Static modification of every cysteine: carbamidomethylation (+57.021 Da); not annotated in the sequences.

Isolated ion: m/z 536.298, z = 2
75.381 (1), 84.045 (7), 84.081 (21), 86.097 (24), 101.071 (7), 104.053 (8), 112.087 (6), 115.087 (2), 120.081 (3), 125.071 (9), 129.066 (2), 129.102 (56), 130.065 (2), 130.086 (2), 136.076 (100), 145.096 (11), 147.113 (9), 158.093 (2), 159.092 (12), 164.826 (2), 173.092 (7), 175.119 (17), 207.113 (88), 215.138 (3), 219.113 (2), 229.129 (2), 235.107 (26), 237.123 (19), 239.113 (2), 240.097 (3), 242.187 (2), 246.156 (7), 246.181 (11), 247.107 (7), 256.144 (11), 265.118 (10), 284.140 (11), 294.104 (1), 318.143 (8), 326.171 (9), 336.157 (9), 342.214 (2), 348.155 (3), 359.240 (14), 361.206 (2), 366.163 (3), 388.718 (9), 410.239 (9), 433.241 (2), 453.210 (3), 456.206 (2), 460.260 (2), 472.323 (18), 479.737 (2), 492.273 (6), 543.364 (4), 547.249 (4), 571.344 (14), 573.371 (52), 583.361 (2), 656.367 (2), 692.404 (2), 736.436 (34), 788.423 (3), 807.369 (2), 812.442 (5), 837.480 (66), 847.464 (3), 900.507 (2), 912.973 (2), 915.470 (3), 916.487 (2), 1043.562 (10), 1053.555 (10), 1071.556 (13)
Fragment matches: 175.119 [y1] | 246.156 [y2] | 359.240 [y3] | 472.323 [y4] | 573.371 [y5] | 736.436 [y6] | 837.480 [y7] | 235.107 [b2] | 336.157 [b3] | 158.093 [y1-17] | 229.129 [y2-17] | 342.214 [y3-17] | 410.239 [y7-18(2+)] | 318.143 [b3-18] | 207.113 [a2] | 215.138 [int. TL] | 237.123 [int. YT-28] | 247.107 [int. YT-18] | 265.118 [int. YT] | 348.155 [int. TYT-18] | 366.163 [int. TYT] | 86.097 [immonium L/I] | 112.087 [immonium R-17] | 136.076 [immonium Y]
Top candidate: AYTYTLLAR
Conf.: confident
Formula: C50H78N12O14; Monoisotopic mass: 1070.5760 Da; Intensity explained: 62%; Bond coverage: 7 of 8; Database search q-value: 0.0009; Taxon: Nematostella vectensis; Order not shown by the fragments: A1-Y2

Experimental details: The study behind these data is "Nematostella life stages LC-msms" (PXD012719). This sample is of Nematostella vectensis origin. Proteins were cut into peptides with trypsin. The mass spectrometer was Q Exactive. Where isotope peaks gave a fragment's charge, it was converted to its singly charged m/z.